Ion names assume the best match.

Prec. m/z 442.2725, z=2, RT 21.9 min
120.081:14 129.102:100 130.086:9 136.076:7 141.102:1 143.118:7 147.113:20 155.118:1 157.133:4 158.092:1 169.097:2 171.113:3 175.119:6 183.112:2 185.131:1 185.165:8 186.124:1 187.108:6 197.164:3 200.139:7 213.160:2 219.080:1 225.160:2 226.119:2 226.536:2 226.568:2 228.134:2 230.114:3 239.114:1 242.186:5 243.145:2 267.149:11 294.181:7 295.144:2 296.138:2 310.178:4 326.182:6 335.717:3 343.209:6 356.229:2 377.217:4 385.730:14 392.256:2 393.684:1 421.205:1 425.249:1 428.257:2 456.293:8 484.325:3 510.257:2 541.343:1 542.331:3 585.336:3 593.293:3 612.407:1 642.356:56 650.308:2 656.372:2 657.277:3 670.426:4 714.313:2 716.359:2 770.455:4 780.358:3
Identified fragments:
175.119 → y(1)+
343.209 → y(3)+
456.293 → y(4)+
585.336 → y(5)+
642.356 → y(6)+
770.455 → y(7)+
385.730 → y(7)++
242.186 → b(2)+
158.092 → y(1)-NH3+
326.182 → y(3)-NH3+
377.217 → y(7)-NH3++
225.160 → b(2)-NH3+
Peptide candidates:
* LKGEIPAR (confidence 0.99)
Modifications: none
Molecular formula: C39H70N12O11
Monoisotopic mass: 882.5287 Da
Bond coverage: 6 of 7
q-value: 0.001
Neutral mass: 882.530 Da
Order not shown by the fragments: P6-A7

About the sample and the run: Sample species: Fervidobacterium pennivorans DSM 9078. The sample was digested using trypsin. Mass spectrometer: Orbitrap Exploris 480.